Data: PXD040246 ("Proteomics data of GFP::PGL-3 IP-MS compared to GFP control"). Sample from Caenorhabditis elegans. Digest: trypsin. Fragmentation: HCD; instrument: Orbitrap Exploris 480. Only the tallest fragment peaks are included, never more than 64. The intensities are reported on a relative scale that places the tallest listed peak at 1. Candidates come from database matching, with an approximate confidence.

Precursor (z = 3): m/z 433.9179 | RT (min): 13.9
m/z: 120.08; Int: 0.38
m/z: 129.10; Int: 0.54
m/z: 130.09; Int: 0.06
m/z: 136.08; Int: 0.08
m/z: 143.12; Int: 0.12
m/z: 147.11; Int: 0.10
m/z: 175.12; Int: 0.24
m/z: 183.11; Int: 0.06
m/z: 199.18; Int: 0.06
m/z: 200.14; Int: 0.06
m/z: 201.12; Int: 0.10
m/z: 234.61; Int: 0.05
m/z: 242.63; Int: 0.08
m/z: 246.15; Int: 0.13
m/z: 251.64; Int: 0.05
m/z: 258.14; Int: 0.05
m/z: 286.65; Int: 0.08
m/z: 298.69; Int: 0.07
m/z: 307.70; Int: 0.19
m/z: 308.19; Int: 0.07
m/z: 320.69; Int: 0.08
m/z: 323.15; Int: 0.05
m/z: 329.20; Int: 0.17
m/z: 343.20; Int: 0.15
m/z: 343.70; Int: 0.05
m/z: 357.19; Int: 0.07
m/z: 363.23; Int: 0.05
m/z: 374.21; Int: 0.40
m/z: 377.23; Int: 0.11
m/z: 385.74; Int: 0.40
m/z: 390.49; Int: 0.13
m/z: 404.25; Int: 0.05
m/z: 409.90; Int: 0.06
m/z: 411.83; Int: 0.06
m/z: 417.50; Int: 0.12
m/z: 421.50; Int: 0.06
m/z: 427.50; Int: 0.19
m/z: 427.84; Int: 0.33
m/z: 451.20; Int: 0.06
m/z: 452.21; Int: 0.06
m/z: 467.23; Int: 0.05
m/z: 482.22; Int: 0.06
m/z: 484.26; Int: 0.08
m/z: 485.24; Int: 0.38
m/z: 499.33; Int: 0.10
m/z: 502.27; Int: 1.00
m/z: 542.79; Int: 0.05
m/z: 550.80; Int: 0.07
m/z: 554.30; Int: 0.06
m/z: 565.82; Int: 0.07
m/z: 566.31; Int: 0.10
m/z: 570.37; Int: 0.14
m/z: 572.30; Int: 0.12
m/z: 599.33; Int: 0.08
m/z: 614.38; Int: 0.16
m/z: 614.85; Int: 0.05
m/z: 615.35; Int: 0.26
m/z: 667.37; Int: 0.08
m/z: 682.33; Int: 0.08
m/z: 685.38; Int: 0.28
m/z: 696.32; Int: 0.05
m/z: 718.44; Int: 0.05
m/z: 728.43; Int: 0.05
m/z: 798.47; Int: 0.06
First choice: AKKEDLLQQAR
Posterior probability: 99%
Calculated mass: 1298.7306 Da
Precursor error: +0.9 ppm
Protein match: SWI/SNF-related matrix-associated actin-dependent regulator of chromatin subfamily A containing DEAD/H box 1 homolog (smrd-1, G5EDG2)
Protein positions: 299-309
Precursor neutral mass: 1298.732 Da
Residues the ladder does not order: K3-D5
Interpreted peaks: y1 = 175.12 | b2-NH3 = 183.11 | b2 = 200.14 | y2 = 246.15 | y4(2+) = 251.64 | internal KE = 258.14 | b5(2+) = 286.65 | b6(2+) = 343.20 | y3-NH3 = 357.19 | y3 = 374.21 | y4-H2O = 484.26 | y4-NH3 = 485.24 | y4 = 502.27 | y9(2+) = 550.80 | b5-H2O = 554.30 | b5 = 572.30 | y10(2+) = 614.85 | y5 = 615.35 | b6-H2O = 667.37 | b6 = 685.38 | y6 = 728.43 | b7 = 798.47